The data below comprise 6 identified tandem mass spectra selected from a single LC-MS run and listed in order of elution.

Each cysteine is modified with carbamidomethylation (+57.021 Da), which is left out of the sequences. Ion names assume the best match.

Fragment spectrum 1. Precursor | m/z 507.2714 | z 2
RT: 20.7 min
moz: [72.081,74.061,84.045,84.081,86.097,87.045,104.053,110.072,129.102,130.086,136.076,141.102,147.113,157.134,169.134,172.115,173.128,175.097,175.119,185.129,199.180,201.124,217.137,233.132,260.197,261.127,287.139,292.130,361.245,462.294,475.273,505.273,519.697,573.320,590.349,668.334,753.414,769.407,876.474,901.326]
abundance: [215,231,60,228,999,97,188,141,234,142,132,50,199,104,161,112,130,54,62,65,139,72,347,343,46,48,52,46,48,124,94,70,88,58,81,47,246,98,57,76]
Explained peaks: 147.11 y1 +K | 260.20 y2 +I | 361.25 y3 +T | 462.29 y4 +T | 590.35 y5 +Q | 753.41 y6 +Y | 261.13 b2 +M[Oxidation]I | 129.10 y1-18 | 130.09 y1-17 | 573.32 y5-17 | 233.13 a2 | 475.27 p-64^2 | 292.13 YQ internal | 74.06 imm. T | 84.05 imm. Q-17 | 84.08 imm. K-17 | 86.10 imm. L/I | 104.05 imm. M | 136.08 imm. Y
Leading candidate: M[Oxidation]IYQTTIK
Match probability: 99%
Chemical formula: C45H76N10O14S; Intensity explained: 61%; Bonds covered: 6 of 7; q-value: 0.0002

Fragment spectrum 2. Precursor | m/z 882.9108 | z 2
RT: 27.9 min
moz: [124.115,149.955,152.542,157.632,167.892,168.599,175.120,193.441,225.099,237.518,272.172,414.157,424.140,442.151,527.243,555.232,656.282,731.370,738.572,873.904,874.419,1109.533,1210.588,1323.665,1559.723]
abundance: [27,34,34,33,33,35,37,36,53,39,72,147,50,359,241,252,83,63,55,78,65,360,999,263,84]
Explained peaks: 175.12 y1 +R | 272.17 y2 +P | 1109.53 y10 | 1210.59 y11 +T | 1323.67 y12 +I | 442.15 b4 | 555.23 b5 +I | 656.28 b6 +T | 424.14 b4-18 | 414.16 a4 | 527.24 a5 | 873.90 p-18^2 | 225.10 SH internal
Leading candidate: GCSHITGGGFYENIPR
Match probability: 90%
Chemical formula: C76H113N23O24S; Intensity explained: 85%; Bonds covered: 5 of 15; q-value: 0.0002

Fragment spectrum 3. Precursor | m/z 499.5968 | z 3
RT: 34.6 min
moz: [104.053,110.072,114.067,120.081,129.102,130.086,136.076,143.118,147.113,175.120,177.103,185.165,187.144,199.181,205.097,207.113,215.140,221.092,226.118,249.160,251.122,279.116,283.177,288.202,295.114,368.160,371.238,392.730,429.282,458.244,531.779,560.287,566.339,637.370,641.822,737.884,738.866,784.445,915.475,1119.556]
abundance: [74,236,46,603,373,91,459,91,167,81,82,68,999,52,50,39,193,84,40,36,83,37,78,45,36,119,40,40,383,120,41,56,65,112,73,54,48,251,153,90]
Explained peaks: 147.11 y1 +K | 429.28 y4 +PGK | 566.34 y5 +H | 637.37 y6 +A | 784.45 y7 +F | 392.73 y7^2 | 915.48 y8 +M | 458.24 y8^2 | 531.78 y9^2 +F | 1119.56 y10 +G | 560.29 y10^2 | 641.82 y11^2 +Y | 215.14 b2 +TL | 129.10 y1-18 | 130.09 y1-17 | 187.14 a2 | 177.10 GF-28 internal | 205.10 GF internal | 221.09 YG internal | 251.12 FM-28 internal | 279.12 FM internal | 283.18 PGK internal | 368.16 YGF internal | 104.05 imm. M | 110.07 imm. H | 120.08 imm. F | 136.08 imm. Y
Leading candidate: TLYGFMFAHPGKK
Match probability: 99%
Chemical formula: C72H105N17O16S; Intensity explained: 88%; Bonds covered: 9 of 12; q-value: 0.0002

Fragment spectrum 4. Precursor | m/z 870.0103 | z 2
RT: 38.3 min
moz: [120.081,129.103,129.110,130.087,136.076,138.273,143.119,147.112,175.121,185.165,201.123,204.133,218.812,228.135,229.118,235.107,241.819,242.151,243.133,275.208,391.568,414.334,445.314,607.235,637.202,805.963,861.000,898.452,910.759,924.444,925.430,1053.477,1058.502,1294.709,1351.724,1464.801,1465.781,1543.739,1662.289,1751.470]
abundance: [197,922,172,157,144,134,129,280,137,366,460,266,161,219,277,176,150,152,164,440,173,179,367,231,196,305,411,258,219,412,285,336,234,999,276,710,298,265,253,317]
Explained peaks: 147.11 y1 +K | 275.21 y2 +K | 445.31 y4 +GL | 1294.71 b12 | 1351.72 b13 +G | 1464.80 b14 +L | 129.10 y1-18 | 130.09 y1-17 | 185.17 a2 | 861.00 p-18^2
Leading candidate: LVGSPLDRDIIDGLKK
Match probability: 90%
Chemical formula: C77H135N21O24; Intensity explained: 42%; Bonds covered: 4 of 15; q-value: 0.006

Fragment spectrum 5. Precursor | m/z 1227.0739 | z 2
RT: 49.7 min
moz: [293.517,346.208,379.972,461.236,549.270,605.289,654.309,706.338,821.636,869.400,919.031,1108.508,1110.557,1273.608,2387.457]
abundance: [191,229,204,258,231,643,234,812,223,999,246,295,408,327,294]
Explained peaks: 346.21 y3 +AQK | 461.24 y4 +D | 605.29 y6 +GS | 706.34 y7 +T | 869.40 y8 +Y | 1110.56 y10 +LQ | 1273.61 y11 +Y | 549.27 b5
Leading candidate: LSYQGLNM[Oxidation]EQYLQYTGSDAQK
Match probability: 90%
Chemical formula: C106H161N27O38S; Intensity explained: 70%; Bonds covered: 8 of 20; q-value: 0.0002

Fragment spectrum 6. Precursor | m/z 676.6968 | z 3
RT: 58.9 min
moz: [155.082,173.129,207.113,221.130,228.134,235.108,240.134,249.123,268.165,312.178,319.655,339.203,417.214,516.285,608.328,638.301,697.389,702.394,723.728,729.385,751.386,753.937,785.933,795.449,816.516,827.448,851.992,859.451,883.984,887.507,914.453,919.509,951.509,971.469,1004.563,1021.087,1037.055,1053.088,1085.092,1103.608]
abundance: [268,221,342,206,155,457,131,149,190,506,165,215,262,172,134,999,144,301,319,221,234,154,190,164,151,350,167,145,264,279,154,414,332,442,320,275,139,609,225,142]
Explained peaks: 312.18 y2 +HR | 638.30 y6 | 319.66 y6^2 | 751.39 y7 +L | 914.45 y8 +Y | 971.47 y9 +G | 240.13 b3-18 | 268.17 LPG internal
Leading candidate: GTVQAILFNLGYLPGGDHR
Match probability: 90%
Chemical formula: C92H142N26O26; Intensity explained: 26%; Bonds covered: 5 of 18; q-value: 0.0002

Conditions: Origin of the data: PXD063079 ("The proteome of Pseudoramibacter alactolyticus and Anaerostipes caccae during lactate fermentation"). Species listed for the study: Anaerostipes caccae and Pseudoramibacter alactolyticus. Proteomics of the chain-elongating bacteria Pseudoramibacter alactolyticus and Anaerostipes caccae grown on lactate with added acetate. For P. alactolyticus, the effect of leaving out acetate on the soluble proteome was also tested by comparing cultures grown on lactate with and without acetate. Experimental condition: material: cells; time: mid-exponential phase. Proteins were cut into peptides with trypsin. Tandem mass spectra were obtained on Q Exactive by means of HCD fragmentation.